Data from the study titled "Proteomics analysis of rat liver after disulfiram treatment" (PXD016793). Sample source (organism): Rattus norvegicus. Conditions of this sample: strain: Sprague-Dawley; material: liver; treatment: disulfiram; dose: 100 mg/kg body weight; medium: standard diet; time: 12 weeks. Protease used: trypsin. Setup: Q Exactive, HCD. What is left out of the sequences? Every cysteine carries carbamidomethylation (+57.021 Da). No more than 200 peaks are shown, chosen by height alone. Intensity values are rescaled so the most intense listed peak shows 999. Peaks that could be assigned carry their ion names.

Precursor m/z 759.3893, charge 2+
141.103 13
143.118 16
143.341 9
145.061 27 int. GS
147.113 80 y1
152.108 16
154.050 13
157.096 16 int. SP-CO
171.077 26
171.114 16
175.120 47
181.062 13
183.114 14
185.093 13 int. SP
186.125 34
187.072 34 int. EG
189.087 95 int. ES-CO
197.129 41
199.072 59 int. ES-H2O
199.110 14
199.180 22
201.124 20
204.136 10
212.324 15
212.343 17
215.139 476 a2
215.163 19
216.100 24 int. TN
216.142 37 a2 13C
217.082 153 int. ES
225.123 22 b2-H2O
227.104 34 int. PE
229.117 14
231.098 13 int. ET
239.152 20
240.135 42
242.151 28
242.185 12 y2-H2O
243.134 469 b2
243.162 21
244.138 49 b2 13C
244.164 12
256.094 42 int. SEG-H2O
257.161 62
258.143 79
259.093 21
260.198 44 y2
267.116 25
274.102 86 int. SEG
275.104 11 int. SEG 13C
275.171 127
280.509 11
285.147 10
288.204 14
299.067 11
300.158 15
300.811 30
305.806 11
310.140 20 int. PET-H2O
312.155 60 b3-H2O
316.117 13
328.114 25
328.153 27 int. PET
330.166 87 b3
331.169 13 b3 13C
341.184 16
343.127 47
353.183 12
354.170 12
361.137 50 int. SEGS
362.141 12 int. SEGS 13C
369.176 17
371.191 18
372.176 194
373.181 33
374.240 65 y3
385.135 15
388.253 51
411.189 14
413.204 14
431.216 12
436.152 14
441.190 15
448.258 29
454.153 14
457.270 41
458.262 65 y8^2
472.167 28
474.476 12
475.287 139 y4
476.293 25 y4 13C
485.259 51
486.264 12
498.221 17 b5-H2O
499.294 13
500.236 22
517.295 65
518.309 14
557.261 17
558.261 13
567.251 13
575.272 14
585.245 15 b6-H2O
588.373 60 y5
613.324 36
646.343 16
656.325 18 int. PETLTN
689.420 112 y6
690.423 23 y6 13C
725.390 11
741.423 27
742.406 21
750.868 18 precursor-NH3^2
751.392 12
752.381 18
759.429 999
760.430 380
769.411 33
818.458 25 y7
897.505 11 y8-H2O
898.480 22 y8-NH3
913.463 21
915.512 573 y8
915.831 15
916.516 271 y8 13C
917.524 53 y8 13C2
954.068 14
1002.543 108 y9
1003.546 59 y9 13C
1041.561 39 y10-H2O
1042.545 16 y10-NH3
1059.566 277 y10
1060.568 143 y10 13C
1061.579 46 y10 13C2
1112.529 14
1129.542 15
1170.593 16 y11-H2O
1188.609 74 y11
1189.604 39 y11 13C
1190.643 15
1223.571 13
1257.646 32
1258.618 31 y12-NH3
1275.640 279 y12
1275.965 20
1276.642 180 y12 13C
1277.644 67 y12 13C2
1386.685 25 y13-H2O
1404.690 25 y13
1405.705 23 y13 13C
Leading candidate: LESEGSPETLTNLK [99%]
Monoisotopic mass: 1516.7621 Da
Precursor mass error: +1.3 ppm
Explained intensity: 59%
Cleavages seen: 13 of 13
Protein: Very-long-chain (3R)-3-hydroxyacyl-CoA dehydratase (Hacd3, A6J5D7)
Species: Rattus norvegicus
Observed mass: 1516.764 Da
Order not shown by the fragments: none